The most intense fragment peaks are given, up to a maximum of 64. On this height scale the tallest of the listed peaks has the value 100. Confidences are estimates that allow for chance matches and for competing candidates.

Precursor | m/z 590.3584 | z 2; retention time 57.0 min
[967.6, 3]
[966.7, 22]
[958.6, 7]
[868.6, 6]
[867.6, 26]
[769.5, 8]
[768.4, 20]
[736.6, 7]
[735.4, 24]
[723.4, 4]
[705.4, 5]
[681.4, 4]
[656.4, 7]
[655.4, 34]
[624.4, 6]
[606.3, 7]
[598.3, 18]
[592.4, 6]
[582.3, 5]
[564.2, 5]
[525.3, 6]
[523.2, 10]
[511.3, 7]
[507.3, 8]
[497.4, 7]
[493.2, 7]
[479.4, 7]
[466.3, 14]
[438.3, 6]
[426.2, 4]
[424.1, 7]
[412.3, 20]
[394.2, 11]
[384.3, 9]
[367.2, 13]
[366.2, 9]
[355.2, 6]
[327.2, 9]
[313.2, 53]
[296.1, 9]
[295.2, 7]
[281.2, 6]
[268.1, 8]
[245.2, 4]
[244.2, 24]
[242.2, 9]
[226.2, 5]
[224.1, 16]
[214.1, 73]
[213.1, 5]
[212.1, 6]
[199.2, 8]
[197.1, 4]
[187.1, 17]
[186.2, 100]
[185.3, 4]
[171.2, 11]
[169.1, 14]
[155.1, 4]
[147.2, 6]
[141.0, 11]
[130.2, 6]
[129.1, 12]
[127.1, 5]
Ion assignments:
186.2,a(2)
214.1,b(2)
313.2,b(3)
655.4,y(7)
867.6,y(9)
244.2,y(2)
966.7,y(10)
412.3,b(4)
768.4,y(8)
598.3,y(6)
129.1,y(1)-H2O
394.2,b(4)-H2O
384.3,a(4)
296.1,b(3)-NH3
507.3,b(5)-H2O
769.5,y(8) isotope
497.4,a(5)
656.4,y(7) isotope
295.2,b(3)-H2O
147.2,y(1)
525.3,b(5)
868.6,y(9) isotope
226.2,y(2)-H2O
582.3,b(6)
426.2,y(4)-H2O
197.1,b(2)-NH3
967.6,y(10) isotope
Peptide matches:
#1 NVVVLGPGSIPK (99%)
Molecular formula: C54H94N14O15
Error: -0.1 ppm
Share of listed intensity explained: 63%
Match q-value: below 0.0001
From protein: Putative ligase MSMEG_5435/MSMEI_5285 (MSMEG_5435, A0R3D6)
Protein positions: 517-528
Species: Mycolicibacterium smegmatis
Measured neutral mass: 1178.702 Da

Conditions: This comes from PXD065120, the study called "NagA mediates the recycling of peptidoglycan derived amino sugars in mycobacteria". The origin of the sample is Mycolicibacterium smegmatis. Sample details: material: whole cells; medium: Middlebrook 7H9; time: mid-exponential phase (OD600 0.8); genotype: nagA deletion mutant. Protein digestion was performed with trypsin. Measured on Orbitrap Fusion. Fragment masses are of low resolution, good to about 0.5 m/z.